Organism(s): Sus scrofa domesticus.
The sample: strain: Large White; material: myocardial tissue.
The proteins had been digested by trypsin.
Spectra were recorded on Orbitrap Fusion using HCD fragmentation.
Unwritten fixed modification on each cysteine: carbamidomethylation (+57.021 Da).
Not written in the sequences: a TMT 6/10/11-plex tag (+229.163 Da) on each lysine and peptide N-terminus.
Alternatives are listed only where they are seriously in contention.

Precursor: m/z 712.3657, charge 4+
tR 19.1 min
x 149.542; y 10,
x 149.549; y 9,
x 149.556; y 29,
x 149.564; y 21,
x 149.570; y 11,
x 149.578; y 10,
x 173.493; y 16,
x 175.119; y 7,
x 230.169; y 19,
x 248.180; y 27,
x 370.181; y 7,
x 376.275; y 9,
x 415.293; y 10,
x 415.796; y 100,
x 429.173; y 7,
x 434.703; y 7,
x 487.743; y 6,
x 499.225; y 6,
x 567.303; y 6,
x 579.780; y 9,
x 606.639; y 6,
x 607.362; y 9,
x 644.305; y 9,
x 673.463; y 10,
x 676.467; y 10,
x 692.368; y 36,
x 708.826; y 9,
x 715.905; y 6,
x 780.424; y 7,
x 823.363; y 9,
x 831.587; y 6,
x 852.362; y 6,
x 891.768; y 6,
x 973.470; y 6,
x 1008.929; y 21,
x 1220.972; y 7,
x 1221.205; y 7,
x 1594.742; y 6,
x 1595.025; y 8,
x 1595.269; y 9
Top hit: AREEEEQGEEGGDGAAGDPKK [90%]
Modified residues: only the fixed ones
Fragment ions: y3^2+ = 415.796; b18^2+ = 1008.929; whole tag = 230.169; b9^2+ = 644.305; b8^2+ = 579.780; b10^2+ = 708.826; y1 = 376.275; b13^2+ = 823.363; y12^2+ = 780.424; b6 = 973.470; y11^2+ = 715.905